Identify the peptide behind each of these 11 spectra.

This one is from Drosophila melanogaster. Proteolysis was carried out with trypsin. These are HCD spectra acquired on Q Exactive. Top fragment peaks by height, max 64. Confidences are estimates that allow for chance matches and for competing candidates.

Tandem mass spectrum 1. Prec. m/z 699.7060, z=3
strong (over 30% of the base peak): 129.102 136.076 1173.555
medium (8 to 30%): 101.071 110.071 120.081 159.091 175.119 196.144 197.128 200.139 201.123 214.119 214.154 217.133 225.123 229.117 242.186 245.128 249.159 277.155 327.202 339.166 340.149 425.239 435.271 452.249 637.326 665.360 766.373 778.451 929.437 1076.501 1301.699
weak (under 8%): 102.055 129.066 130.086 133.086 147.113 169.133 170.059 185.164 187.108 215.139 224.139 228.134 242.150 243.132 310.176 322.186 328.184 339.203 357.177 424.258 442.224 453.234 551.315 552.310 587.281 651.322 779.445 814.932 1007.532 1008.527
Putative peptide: QLDIVNLKPFYESDLFR
Reliability: firm
Share of listed intensity explained: 64%
Observed mass: 2096.096 Da
Residues whose order the peaks leave open: Q1-L2, I4-L7, S13-D14
Identified fragments:
* 175.119 = y1
* 322.186 = y2
* 435.271 = y3
* 637.326 = y5
* 766.373 = y6
* 929.437 = y7
* 1076.501 = y8
* 1173.555 = y9
* 587.281 = y9++
* 651.322 = y10++
* 242.150 = b2
* 357.177 = b3
* 224.139 = b2-H2O
* 225.123 = b2-NH3
* 339.166 = b3-H2O
* 340.149 = b3-NH3
* 452.249 = b4-H2O
* 453.234 = b4-NH3
* 551.315 = b5-H2O
* 665.360 = b6-H2O
* 778.451 = b7-H2O
* 101.071 = a1
* 214.154 = a2
* 200.139 = internal-NL-CO
* 201.123 = internal-LD-CO
* 214.119 = internal-VN
* 217.133 = internal-PF-CO
* 228.134 = internal-NL
* 229.117 = internal-LD
* 242.186 = internal-LK
* 245.128 = internal-PF
* 327.202 = internal-IVN
* 328.184 = internal-DIV
* 102.055 = immonium E
* 120.081 = immonium F
* 136.076 = immonium Y

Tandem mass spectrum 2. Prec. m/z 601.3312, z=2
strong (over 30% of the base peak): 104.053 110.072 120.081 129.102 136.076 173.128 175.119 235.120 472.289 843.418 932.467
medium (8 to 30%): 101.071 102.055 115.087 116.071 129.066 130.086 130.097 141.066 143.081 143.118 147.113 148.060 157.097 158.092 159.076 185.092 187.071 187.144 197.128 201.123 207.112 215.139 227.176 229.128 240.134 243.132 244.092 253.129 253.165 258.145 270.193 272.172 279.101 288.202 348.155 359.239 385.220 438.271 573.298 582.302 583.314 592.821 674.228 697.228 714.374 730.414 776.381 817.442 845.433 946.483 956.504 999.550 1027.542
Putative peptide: LRDSELELAR
Reliability: firm
Share of listed intensity explained: 30%
Observed mass: 1200.648 Da
Residues whose order the peaks leave open: L1-R2, E5-L6
Identified fragments:
* 175.119 = y1
* 359.239 = y3
* 730.414 = y6
* 817.442 = y7
* 932.467 = y8
* 270.193 = b2
* 385.220 = b3
* 714.374 = b6
* 843.418 = b7
* 956.504 = b8
* 1027.542 = b9
* 158.092 = y1-NH3
* 229.128 = y2-NH3
* 253.165 = b2-NH3
* 999.550 = a9
* 592.821 = parent-NH3++
* 102.055 = immonium E

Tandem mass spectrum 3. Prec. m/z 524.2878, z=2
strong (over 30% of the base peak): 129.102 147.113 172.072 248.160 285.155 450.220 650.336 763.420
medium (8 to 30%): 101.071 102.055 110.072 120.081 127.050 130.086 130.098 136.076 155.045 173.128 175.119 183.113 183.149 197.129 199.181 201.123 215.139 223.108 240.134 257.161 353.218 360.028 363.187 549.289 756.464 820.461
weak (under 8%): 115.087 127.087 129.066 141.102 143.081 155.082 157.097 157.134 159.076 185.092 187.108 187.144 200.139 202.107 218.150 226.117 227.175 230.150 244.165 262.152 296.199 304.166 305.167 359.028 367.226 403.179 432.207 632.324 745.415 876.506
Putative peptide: GNIITVSDTK
Reliability: firm
Share of listed intensity explained: 66%
Observed mass: 1046.561 Da
Residues whose order the peaks leave open: G1-N2
Identified fragments:
* 147.113 = y1
* 248.160 = y2
* 363.187 = y3
* 450.220 = y4
* 549.289 = y5
* 650.336 = y6
* 763.420 = y7
* 876.506 = y8
* 172.072 = b2
* 285.155 = b3
* 129.102 = y1-H2O
* 130.086 = y1-NH3
* 230.150 = y2-H2O
* 432.207 = y4-H2O
* 632.324 = y6-H2O
* 745.415 = y7-H2O
* 155.045 = b2-NH3
* 257.161 = a3
* 173.128 = internal-TV-CO
* 183.113 = internal-TV-H2O
* 187.108 = internal-VS
* 187.144 = internal-IT-CO
* 197.129 = internal-IT-H2O
* 199.181 = internal-II-CO
* 201.123 = internal-TV
* 215.139 = internal-IT
* 227.175 = internal-II

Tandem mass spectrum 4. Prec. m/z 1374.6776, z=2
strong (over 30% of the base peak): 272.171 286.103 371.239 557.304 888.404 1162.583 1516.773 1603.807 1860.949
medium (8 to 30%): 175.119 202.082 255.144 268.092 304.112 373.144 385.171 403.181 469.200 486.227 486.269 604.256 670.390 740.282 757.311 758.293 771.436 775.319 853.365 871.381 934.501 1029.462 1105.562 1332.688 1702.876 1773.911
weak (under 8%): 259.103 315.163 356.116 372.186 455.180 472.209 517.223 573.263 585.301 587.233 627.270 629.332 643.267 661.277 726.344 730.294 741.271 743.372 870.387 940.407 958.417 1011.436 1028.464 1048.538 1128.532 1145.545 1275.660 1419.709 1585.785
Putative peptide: DSTVNSGNISAVSPSGLGGNYTLADVPR
Reliability: firm
Share of listed intensity explained: 87%
Observed mass: 2747.341 Da
Residues whose order the peaks leave open: D1-T3
Identified fragments:
* 175.119 = y1
* 272.171 = y2
* 371.239 = y3
* 486.269 = y4
* 557.304 = y5
* 670.390 = y6
* 771.436 = y7
* 934.501 = y8
* 1048.538 = y9
* 1105.562 = y10
* 1162.583 = y11
* 1275.660 = y12
* 1332.688 = y13
* 1419.709 = y14
* 1516.773 = y15
* 1603.807 = y16
* 1702.876 = y17
* 1773.911 = y18
* 1860.949 = y19
* 304.112 = b3
* 403.181 = b4
* 517.223 = b5
* 604.256 = b6
* 661.277 = b7
* 775.319 = b8
* 888.404 = b9
* 1145.545 = b12
* 255.144 = y2-NH3
* 1585.785 = y16-H2O
* 286.103 = b3-H2O
* 385.171 = b4-H2O
* 587.233 = b6-NH3
* 643.267 = b7-H2O
* 757.311 = b8-H2O
* 758.293 = b8-NH3
* 870.387 = b9-H2O
* 871.381 = b9-NH3
* 958.417 = b10-NH3
* 1028.464 = b11-H2O
* 202.082 = internal-NS
* 259.103 = internal-NSG
* 315.163 = internal-TVN
* 372.186 = internal-SGNI
* 373.144 = internal-NSGN
* 1029.462 = b11-H2O isotope

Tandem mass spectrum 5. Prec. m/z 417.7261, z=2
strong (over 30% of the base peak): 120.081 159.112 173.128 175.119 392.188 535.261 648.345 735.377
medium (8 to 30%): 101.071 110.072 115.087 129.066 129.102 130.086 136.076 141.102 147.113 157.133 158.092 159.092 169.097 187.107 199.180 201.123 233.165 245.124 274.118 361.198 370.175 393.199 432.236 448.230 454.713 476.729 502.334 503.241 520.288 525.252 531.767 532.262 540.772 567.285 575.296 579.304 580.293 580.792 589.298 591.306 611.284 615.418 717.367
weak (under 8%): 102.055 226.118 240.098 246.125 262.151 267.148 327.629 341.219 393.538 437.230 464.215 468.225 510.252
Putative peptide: VSISWSR
Reliability: firm
Share of listed intensity explained: 34%
Observed mass: 833.438 Da
Residues whose order the peaks leave open: none
Identified fragments:
* 175.119 = y1
* 262.151 = y2
* 448.230 = y3
* 535.261 = y4
* 648.345 = y5
* 735.377 = y6
* 187.107 = b2
* 158.092 = y1-NH3
* 245.124 = y2-NH3
* 717.367 = y6-H2O
* 169.097 = b2-H2O
* 159.112 = a2
* 159.092 = immonium W

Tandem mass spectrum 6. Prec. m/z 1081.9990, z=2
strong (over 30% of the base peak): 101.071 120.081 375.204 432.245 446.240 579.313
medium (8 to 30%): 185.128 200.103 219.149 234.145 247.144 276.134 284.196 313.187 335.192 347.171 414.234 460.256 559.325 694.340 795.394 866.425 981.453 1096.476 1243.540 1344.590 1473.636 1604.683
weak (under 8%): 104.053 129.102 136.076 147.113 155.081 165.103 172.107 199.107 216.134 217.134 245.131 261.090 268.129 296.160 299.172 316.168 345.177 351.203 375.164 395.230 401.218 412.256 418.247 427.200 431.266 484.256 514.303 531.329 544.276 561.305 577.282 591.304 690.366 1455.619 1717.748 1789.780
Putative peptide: VFQALMETFDDATDFPTSK
Reliability: firm
Share of listed intensity explained: 86%
Observed mass: 2161.983 Da
Residues whose order the peaks leave open: V1-F2
Identified fragments:
* 147.113 = y1
* 234.145 = y2
* 335.192 = y3
* 432.245 = y4
* 579.313 = y5
* 694.340 = y6
* 795.394 = y7
* 866.425 = y8
* 981.453 = y9
* 1096.476 = y10
* 1243.540 = y11
* 1344.590 = y12
* 1473.636 = y13
* 1604.683 = y14
* 1717.748 = y15
* 247.144 = b2
* 375.204 = b3
* 446.240 = b4
* 559.325 = b5
* 690.366 = b6
* 129.102 = y1-H2O
* 216.134 = y2-H2O
* 414.234 = y4-H2O
* 561.305 = y5-H2O
* 1455.619 = y13-H2O
* 219.149 = a2
* 418.247 = a4
* 531.329 = a5
* 172.107 = internal-QA-CO
* 185.128 = internal-AL
* 199.107 = internal-PT
* 200.103 = internal-QA
* 245.131 = internal-LM
* 261.090 = internal-ME
* 276.134 = internal-FQ
* 313.187 = internal-QAL
* 316.168 = internal-ALM
* 347.171 = internal-FQA
* 460.256 = internal-FQAL
* 101.071 = immonium Q
* 104.053 = immonium M
* 120.081 = immonium F

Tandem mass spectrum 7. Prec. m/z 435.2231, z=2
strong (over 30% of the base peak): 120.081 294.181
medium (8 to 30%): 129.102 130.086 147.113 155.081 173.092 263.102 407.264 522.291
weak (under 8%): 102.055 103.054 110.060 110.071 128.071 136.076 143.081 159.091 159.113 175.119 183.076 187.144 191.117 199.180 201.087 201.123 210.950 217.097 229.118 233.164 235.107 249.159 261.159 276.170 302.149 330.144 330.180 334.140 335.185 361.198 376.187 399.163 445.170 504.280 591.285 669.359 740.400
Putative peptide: EAFDIFK
Reliability: firm
Share of listed intensity explained: 81%
Observed mass: 868.432 Da
Residues whose order the peaks leave open: none
Identified fragments:
* 147.113 = y1
* 294.181 = y2
* 407.264 = y3
* 522.291 = y4
* 669.359 = y5
* 335.185 = y5++
* 740.400 = y6
* 201.087 = b2
* 129.102 = y1-H2O
* 130.086 = y1-NH3
* 276.170 = y2-H2O
* 504.280 = y4-H2O
* 183.076 = b2-H2O
* 330.144 = b3-H2O
* 445.170 = b4-H2O
* 102.055 = a1
* 173.092 = a2
* 201.123 = internal-DI-CO
* 229.118 = internal-DI
* 233.164 = internal-IF-CO
* 235.107 = internal-FD-CO
* 261.159 = internal-IF
* 263.102 = internal-FD
* 334.140 = internal-AFD
* 376.187 = internal-FDI
* 120.081 = immonium F

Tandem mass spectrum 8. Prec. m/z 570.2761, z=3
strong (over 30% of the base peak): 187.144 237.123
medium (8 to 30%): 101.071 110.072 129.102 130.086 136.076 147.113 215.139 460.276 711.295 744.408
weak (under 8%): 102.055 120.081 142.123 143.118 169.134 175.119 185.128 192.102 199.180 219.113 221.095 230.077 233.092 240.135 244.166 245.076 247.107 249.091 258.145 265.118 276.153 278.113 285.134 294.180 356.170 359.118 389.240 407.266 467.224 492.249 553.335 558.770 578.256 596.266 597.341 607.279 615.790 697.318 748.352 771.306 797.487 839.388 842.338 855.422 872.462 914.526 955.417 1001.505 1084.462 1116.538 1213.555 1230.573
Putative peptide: TLTYNDEQFHALEK
Reliability: firm
Share of listed intensity explained: 80%
Observed mass: 1707.806 Da
Residues whose order the peaks leave open: T1-L2
Identified fragments:
* 147.113 = y1
* 276.153 = y2
* 389.240 = y3
* 460.276 = y4
* 597.341 = y5
* 744.408 = y6
* 872.462 = y7
* 1001.505 = y8
* 1116.538 = y9
* 558.770 = y9++
* 1230.573 = y10
* 615.790 = y10++
* 697.318 = y11++
* 215.139 = b2
* 129.102 = y1-H2O
* 130.086 = y1-NH3
* 258.145 = y2-H2O
* 492.249 = y8-H2O++
* 1213.555 = y10-NH3
* 607.279 = y10-NH3++
* 187.144 = a2
* 185.128 = internal-AL
* 230.077 = internal-ND
* 237.123 = internal-TY-CO
* 245.076 = internal-DE
* 247.107 = internal-TY-H2O
* 265.118 = internal-TY
* 278.113 = internal-YN
* 285.134 = internal-FH
* 356.170 = internal-FHA
* 359.118 = internal-NDE
* 101.071 = immonium Q
* 102.055 = immonium E
* 110.072 = immonium H
* 120.081 = immonium F
* 136.076 = immonium Y

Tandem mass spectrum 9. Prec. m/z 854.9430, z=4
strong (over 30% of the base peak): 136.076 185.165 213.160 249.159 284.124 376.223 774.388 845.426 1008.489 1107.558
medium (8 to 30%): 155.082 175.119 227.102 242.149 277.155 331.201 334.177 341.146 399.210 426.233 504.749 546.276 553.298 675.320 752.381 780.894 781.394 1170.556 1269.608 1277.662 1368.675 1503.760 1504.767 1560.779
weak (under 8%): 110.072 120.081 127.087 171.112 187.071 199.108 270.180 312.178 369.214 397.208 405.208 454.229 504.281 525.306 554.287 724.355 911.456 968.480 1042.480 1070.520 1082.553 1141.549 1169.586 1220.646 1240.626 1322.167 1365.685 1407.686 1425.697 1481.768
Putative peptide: VLYLGAASGTTVSHVSDVVGPEGLVYAVEFSHR
Reliability: good
Share of listed intensity explained: 83%
Observed mass: 3415.743 Da
Residues whose order the peaks leave open: V1-L2, L4-S13, H14-V19, P21-E22, G23-L24
Identified fragments:
* 175.119 = y1
* 312.178 = y2
* 399.210 = y3
* 546.276 = y4
* 675.320 = y5
* 774.388 = y6
* 845.426 = y7
* 1008.489 = y8
* 504.749 = y8++
* 1107.558 = y9
* 554.287 = y9++
* 1277.662 = y11
* 1503.760 = y13
* 752.381 = y13++
* 1560.779 = y14
* 780.894 = y14++
* 213.160 = b2
* 376.223 = b3
* 1220.646 = b13
* 185.165 = a2
* 127.087 = internal-GP-CO
* 155.082 = internal-GP
* 171.112 = internal-LG
* 187.071 = internal-EG
* 199.108 = internal-PE-CO
* 227.102 = internal-PE
* 242.149 = internal-LGA
* 249.159 = internal-LY-CO
* 270.180 = internal-GLV
* 277.155 = internal-LY
* 284.124 = internal-GPE
* 334.177 = internal-YLG
* 341.146 = internal-GPEG
* 397.208 = internal-PEGL
* 110.072 = immonium H
* 120.081 = immonium F
* 136.076 = immonium Y
* 781.394 = y14++ isotope
* 1504.767 = y13 isotope

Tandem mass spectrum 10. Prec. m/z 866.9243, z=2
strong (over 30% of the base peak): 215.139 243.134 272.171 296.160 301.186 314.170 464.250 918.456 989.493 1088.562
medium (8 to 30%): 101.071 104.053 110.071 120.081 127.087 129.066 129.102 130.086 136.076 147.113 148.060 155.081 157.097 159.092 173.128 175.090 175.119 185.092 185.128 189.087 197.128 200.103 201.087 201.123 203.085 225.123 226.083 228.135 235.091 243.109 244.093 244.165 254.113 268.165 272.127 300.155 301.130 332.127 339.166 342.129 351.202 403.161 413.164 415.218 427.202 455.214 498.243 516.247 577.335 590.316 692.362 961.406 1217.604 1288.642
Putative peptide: ELAMAEVAPEDIYGPK
Reliability: firm
Share of listed intensity explained: 66%
Observed mass: 1731.834 Da
Residues whose order the peaks leave open: E1-L2, P9-E10
Identified fragments:
* 147.113 = y1
* 244.165 = y2
* 301.186 = y3
* 464.250 = y4
* 577.335 = y5
* 692.362 = y6
* 918.456 = y8
* 989.493 = y9
* 1088.562 = y10
* 1217.604 = y11
* 1288.642 = y12
* 243.134 = b2
* 314.170 = b3
* 516.247 = b5
* 129.102 = y1-H2O
* 130.086 = y1-NH3
* 225.123 = b2-H2O
* 296.160 = b3-H2O
* 427.202 = b4-H2O
* 498.243 = b5-H2O
* 215.139 = a2
* 127.087 = internal-GP-CO
* 155.081 = internal-GP
* 175.090 = internal-AM-CO
* 185.128 = internal-LA
* 201.087 = internal-AE
* 203.085 = internal-AM
* 268.165 = internal-VAP
* 300.155 = internal-AEV
* 332.127 = internal-MAE
* 342.129 = internal-PED
* 403.161 = internal-AMAE
* 413.164 = internal-APED
* 455.214 = internal-PEDI
* 104.053 = immonium M
* 136.076 = immonium Y

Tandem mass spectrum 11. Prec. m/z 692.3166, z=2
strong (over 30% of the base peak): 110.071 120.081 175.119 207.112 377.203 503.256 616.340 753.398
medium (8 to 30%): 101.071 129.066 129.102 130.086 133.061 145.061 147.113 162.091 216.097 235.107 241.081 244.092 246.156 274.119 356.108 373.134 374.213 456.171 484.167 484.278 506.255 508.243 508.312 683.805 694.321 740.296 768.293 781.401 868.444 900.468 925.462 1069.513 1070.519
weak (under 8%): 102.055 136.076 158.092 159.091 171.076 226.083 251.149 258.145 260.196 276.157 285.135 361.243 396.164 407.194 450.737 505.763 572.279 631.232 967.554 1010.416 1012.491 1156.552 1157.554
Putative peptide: [Gln->pyro-Glu]-QEDQFHLEQAR
Reliability: firm
Share of listed intensity explained: 68%
Observed mass: 1382.619 Da
Residues whose order the peaks leave open: Q1-E2
Identified fragments:
* 175.119 = y1
* 246.156 = y2
* 374.213 = y3
* 503.256 = y4
* 616.340 = y5
* 753.398 = y6
* 377.203 = y6++
* 900.468 = y7
* 450.737 = y7++
* 572.279 = y9++
* 241.081 = b2
* 356.108 = b3
* 484.167 = b4
* 631.232 = b5
* 768.293 = b6
* 1010.416 = b8
* 158.092 = y1-NH3
* 505.763 = y8-H2O++
* 506.255 = y8-NH3++
* 456.171 = a4
* 740.296 = a6
* 683.805 = parent-NH3++
* 216.097 = internal-DQ-CO
* 244.092 = internal-DQ
* 251.149 = internal-HL
* 285.135 = internal-FH
* 373.134 = internal-EDQ
* 101.071 = immonium Q
* 102.055 = immonium E
* 110.071 = immonium H
* 120.081 = immonium F